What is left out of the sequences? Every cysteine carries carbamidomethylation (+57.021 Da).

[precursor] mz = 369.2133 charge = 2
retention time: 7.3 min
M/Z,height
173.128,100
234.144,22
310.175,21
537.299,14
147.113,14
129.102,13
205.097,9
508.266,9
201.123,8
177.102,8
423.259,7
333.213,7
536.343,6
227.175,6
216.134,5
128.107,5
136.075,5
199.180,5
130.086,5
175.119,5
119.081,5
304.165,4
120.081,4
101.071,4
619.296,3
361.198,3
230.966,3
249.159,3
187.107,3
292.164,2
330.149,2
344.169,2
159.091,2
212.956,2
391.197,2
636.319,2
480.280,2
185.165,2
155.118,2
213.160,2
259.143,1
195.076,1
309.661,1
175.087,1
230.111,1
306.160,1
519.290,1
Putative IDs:
- SLGFVSK 0.99
Chemical formula: C34H56N8O10; Backbone bonds with an ion: 5 of 6; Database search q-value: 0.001; Neutral mass: 736.412 Da; Residues whose order the peaks leave open: S1-L2
Annotation:
- 173.13: a2
- 234.14: y2
- 537.30: y5
- 147.11: y1
- 129.10: y1-H2O
- 205.10: int. GF
- 201.12: b2
- 177.10: int. GF-CO
- 333.21: y3
- 216.13: y2-H2O
- 130.09: y1-NH3
- 304.17: int. GFV
- 120.08: F immonium
- 187.11: int. VS
- 391.20: int. GFVS
- 480.28: y4
- 519.29: y5-H2O

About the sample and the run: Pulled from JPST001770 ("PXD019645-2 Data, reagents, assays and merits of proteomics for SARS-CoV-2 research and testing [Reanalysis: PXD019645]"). Digestion protease: trypsin. Measurements were performed with Orbitrap Fusion Lumos as the instrument.